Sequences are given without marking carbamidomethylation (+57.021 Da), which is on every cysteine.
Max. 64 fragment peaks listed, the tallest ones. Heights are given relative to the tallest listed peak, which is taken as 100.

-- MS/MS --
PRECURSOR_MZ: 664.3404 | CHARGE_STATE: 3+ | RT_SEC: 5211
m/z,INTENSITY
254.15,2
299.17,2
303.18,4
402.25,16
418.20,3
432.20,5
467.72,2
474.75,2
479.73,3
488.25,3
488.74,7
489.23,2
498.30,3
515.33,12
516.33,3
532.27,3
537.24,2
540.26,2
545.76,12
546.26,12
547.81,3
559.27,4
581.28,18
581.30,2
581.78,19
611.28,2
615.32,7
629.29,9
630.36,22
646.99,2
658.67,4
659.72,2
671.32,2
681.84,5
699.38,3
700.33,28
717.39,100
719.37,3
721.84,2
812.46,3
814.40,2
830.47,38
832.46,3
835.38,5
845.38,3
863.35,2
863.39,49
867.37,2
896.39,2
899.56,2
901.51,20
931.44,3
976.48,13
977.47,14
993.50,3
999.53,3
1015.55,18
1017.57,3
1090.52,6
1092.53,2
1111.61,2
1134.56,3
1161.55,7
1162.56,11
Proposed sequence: ERDLDAYLNALSDIVQR (0.90)
Modifications: none
Chemical formula: C85H139N25O30
Mass error: -6.3 ppm
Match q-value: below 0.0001
Residues the ladder does not order: E1-D5, Q16-R17
Annotated peaks:
- 303.18: y_2 +QR
- 402.25: y_3 +V
- 515.33: y_4 +I
- 630.36: y_5 +D
- 717.39: y_6 +S
- 830.47: y_7 +L
- 901.51: y_8 +A
- 1015.55: y_9 +N
- 629.29: b_5
- 700.33: b_6 +A
- 863.39: b_7 +Y
- 432.20: b_7++
- 976.48: b_8 +L
- 488.74: b_8++
- 1090.52: b_9 +N
- 545.76: b_9++
- 1161.55: b_10 +A
- 581.28: b_10++
- 498.30: y_4-NH3
- 699.38: y_6-H2O
- 812.46: y_7-H2O
- 1111.61: y_10-NH3
- 611.28: b_5-H2O
- 845.38: b_7-H2O
- 479.73: b_8-H2O++
- 537.24: b_9-NH3++
- 658.67: prec-NH3+++
- 546.26: b_9++ isotope
- 581.78: b_10++ isotope
- 977.47: b_8 isotope

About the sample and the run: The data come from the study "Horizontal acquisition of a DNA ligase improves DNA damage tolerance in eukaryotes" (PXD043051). This sample is of Adineta vaga origin. Peptides were generated by digestion with trypsin. Instrument of acquisition: timsTOF Pro.